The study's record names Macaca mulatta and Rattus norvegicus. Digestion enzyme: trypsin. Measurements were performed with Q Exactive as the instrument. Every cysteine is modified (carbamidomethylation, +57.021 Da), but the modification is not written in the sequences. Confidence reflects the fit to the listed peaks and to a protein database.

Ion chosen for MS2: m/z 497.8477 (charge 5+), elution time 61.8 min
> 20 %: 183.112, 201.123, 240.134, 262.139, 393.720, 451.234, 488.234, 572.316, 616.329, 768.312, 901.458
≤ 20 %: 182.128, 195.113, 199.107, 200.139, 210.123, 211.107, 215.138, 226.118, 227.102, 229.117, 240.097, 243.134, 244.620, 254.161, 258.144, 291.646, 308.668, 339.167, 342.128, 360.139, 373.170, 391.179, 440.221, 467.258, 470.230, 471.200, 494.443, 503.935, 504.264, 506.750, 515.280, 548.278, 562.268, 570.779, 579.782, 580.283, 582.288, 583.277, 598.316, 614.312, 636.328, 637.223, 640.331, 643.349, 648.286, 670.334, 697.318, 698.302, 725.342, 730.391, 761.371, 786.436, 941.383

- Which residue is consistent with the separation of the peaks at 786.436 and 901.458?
  The two peaks differ by 115.022; this matches aspartate (D), residue mass 115.027.

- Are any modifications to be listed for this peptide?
  No reportable modification.

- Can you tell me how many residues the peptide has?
  21 amino acid residues.

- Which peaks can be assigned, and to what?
  262.139: y2 +DK | 391.179: y3 +E | 488.234: y4 +P | 244.620: y4++ | 616.329: y5 +K | 308.668: y5++ | 786.436: y7 +GI | 393.720: y7++ | 901.458: y8 +D | 451.234: y8++ | 579.782: y10++ +EQ | 636.328: y11++ +I | 467.258: y12+++ +K | 548.278: y14+++ +DQ | 373.170: y3-H2O | 470.230: y4-H2O | 471.200: y4-NH3 | 598.316: y5-H2O | 506.750: y9-NH3++ | 570.779: y10-H2O++ | 210.123: b2-H2O | 211.107: b2-NH3 | 339.167: b3-H2O | 582.288: b5-NH3 | 291.646: b5-NH3++ | 697.318: b6-NH3 | 941.383: b8-NH3 | 200.139: a2 | 494.443: parent-NH3^5 | 199.107: internal PE-CO | 201.123: internal VE-CO | 215.138: internal IE-CO | 227.102: internal PE | 229.117: internal VE | 240.134: internal EK-H2O | 243.134: internal IE | 258.144: internal EK | 342.128: internal PED | 580.283: y10++ isotope

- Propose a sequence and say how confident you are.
  QVEKNDEDQKIEQDGIKPEDK (firm, 99%)

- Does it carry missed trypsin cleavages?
  Yes, 2: after K4 and K10.